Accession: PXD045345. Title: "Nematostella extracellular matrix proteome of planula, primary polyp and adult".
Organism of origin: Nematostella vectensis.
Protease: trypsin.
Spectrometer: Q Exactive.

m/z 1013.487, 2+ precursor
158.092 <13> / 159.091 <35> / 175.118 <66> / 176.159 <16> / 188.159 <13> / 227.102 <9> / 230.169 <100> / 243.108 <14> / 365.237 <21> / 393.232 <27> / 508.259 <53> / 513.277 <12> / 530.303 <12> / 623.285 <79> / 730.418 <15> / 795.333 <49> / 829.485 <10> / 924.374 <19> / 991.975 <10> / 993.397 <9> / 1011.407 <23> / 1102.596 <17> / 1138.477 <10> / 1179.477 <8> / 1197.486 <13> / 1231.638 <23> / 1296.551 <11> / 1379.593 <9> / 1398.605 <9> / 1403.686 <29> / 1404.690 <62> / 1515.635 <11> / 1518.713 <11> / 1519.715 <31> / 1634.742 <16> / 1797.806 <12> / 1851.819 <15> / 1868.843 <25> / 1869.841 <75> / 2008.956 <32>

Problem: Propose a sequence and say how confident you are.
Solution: (+229.16)-YDDGDESWVTVNQLR (confident)

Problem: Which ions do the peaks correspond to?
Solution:
- 175.12: y1
- 530.30: y4
- 730.42: y6
- 829.49: y7
- 1102.60: y9
- 1231.64: y10
- 1403.69: y12
- 1518.71: y13
- 393.23: b1
- 508.26: b2
- 623.29: b3
- 795.33: b5
- 924.37: b6
- 1011.41: b7
- 1197.49: b8
- 1296.55: b9
- 158.09: y1-17
- 513.28: y4-17
- 993.40: b7-18
- 1179.48: b8-18
- 1379.59: b10-18
- 365.24: a1
- 243.11: internal-NQ
- 159.09: Imm-W
- 230.17: cleaved tag

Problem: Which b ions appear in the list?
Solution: b1, b2, b3, b5, b6, b7, b8 and b9.